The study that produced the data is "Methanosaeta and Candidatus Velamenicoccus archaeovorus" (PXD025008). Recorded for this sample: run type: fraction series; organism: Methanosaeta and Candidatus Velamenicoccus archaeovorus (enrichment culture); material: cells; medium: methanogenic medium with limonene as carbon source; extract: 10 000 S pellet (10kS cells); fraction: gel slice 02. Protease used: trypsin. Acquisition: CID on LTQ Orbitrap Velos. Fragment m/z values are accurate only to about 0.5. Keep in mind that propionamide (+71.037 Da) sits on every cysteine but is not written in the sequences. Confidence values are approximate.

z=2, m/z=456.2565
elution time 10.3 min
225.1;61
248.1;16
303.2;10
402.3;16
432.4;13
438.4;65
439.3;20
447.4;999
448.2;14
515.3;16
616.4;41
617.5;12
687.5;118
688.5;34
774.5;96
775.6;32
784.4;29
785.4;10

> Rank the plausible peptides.
HSATLVAGR (prob. 0.99)

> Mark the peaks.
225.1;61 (b2)
248.1;16 (?)
303.2;10 (y3)
402.3;16 (?)
432.4;13 (?)
438.4;65 (?)
439.3;20 (?)
447.4;999 (parent-H2O²⁺)
448.2;14 (?)
515.3;16 (?)
616.4;41 (y6)
617.5;12 (y6 isotope)
687.5;118 (y7)
688.5;34 (y7 isotope)
774.5;96 (y8)
775.6;32 (y8 isotope)
784.4;29 (?)
785.4;10 (?)

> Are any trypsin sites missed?
There are none.